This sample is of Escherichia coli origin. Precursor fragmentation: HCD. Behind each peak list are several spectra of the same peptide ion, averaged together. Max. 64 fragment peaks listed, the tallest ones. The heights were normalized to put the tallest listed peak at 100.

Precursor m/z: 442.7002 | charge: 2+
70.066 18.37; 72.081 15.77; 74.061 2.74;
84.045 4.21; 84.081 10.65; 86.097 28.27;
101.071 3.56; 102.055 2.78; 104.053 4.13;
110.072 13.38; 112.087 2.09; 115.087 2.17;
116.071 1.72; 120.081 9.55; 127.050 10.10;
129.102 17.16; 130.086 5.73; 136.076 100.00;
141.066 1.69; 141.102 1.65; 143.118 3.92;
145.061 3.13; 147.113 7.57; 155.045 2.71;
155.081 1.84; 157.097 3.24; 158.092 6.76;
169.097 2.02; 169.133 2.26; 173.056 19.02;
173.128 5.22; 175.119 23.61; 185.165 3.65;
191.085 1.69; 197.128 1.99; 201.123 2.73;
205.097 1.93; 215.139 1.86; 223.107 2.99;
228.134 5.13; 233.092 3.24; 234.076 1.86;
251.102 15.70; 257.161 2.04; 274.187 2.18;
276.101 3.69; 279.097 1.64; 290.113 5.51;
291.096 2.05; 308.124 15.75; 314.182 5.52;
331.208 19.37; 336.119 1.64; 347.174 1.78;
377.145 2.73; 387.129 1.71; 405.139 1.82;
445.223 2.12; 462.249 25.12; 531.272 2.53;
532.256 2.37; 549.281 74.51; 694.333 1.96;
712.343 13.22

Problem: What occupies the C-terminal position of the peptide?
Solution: Arginine, i.e. R.

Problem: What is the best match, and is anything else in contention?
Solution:
1) GN(+0.98)YSMGVR [very strong]

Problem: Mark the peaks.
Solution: 175.119 [y1] | 274.187 [y2] | 331.208 [y3] | 462.249 [y4] | 549.281 [y5] | 712.343 [y6] | 173.056 [b2] | 336.119 [b3] | 158.092 [y1-NH3] | 257.161 [y2-NH3] | 314.182 [y3-NH3] | 445.223 [y4-NH3] | 531.272 [y5-H2O] | 532.256 [y5-NH3] | 694.333 [y6-H2O] | 155.045 [b2-H2O] | 405.139 [b4-H2O] | 145.061 [a2] | 308.124 [a3] | 129.102 [int(GV-CO)] | 157.097 [int(GV)] | 223.107 [int(YS-CO)] | 233.092 [int(YS-H2O)] | 251.102 [int(YS)] | 276.101 [int(SMG)] | 279.097 [int(N(+0.98)Y)] | 72.081 [imm(V)] | 104.053 [imm(M)] | 112.087 [imm(R-NH3)] | 136.076 [imm(Y)]

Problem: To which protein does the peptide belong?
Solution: Large ribosomal subunit protein uL5 (rplE, P62399), residues 126 to 133.

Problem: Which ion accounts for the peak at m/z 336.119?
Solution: The ion at m/z 336.119 is b3, corresponding to the first 3 residues (GNY), charge 1+.

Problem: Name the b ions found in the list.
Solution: b2 and b3.